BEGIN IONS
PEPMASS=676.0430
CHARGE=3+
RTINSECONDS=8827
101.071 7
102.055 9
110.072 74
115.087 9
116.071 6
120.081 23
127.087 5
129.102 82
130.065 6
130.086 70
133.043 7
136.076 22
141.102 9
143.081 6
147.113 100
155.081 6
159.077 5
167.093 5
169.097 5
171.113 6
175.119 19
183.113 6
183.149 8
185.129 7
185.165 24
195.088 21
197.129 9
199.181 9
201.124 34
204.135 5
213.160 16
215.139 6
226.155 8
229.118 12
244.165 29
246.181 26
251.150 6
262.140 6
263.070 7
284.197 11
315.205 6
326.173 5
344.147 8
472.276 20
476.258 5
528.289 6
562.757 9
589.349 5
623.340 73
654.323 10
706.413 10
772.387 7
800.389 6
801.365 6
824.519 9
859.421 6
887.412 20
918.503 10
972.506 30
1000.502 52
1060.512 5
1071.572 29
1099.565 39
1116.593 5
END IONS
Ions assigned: 147.113 y1 +K, 244.165 y2 +P, 315.205 y3 +A, 824.519 y8, 195.088 b2 +HG, 476.258 b5 +PLA, 589.349 b6 +L, 918.503 b9 +VTE, 528.289 b10(2+) +H, 129.102 y1-18, 130.086 y1-17, 226.155 y2-18, 167.093 a2, 284.197 internal-ALV, 102.055 imm. E, 110.072 imm. H
What it could be:
- HGPLALVTEHM(+15.99)PVVTIAPK - near certain
Explained intensity: 40%; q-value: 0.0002; Source protein: Glutamine--fructose-6-phosphate aminotransferase [isomerizing] (glmS, Q7WE36); Protein positions: 506-524; Precursor neutral mass: 2025.107 Da; Residues the ladder does not order: H1-G2, P3-A5, V7-E9, P12-I16

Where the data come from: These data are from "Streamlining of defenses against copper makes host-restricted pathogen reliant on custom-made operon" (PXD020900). The biological material was derived from Bordetella bronchiseptica. The sample: material: cells; medium: Stainer-Scholte medium. The sample was digested using trypsin. The peptides were measured on Q Exactive.